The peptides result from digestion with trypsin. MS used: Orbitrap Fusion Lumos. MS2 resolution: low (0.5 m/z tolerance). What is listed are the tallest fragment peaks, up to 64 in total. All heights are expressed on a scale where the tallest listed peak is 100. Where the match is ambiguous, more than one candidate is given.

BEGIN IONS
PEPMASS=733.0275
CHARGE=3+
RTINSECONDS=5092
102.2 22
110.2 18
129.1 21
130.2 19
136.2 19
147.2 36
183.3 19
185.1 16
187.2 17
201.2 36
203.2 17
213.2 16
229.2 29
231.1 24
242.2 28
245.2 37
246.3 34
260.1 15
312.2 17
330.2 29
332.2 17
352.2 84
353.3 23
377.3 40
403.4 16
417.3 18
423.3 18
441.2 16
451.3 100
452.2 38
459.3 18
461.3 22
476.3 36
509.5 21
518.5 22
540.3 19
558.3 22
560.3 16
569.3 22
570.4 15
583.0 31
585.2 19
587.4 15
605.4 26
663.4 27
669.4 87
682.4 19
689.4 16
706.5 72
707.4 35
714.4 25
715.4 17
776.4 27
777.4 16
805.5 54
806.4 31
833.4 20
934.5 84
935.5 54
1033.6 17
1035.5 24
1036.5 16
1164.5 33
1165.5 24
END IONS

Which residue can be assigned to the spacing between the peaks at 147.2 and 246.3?
Gap: 99.1 | Match: valine (V) | Residue mass: 99.1

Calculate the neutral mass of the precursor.
With 1.00728 as the proton mass, (m/z − 1.00728) × 3 = 2196.061 Da.

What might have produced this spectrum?
DVHVPDIGSDEVEVTEVMVK
P(correct): 99%
Alternatives: -

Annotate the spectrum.
b4 = 451.3, b3 = 352.2, y8 = 934.5, y6 = 706.5, y8 M+1 = 935.5, y7 = 805.5, y3 = 377.3, b4 M+1 = 452.2, y4 = 476.3, y1 = 147.2, y6 M+1 = 707.4, y2 = 246.3, b11 = 1164.5, b11²⁺ = 583.0, y7 M+1 = 806.4, y2-NH3 = 229.2, b6 = 663.4, b7 = 776.4, y5 = 605.4, b10 = 1035.5, b11 M+1 = 1165.5, b3 M+1 = 353.3, b10²⁺ = 518.5, b10-H2O²⁺ = 509.5, y1-H2O = 129.1, b8 = 833.4, immonium H = 110.2, a4 = 423.3, b8²⁺ = 417.3, y4-NH3 = 459.3, y9 = 1033.6, a2 = 187.2, b6²⁺ = 332.2, y6-NH3 = 689.4, b7 M+1 = 777.4, b10 M+1 = 1036.5, y7²⁺ = 403.4, y5-H2O = 587.4

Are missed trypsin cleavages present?
No.

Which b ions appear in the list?
b3, b4, b6, b7, b8, b10 and b11.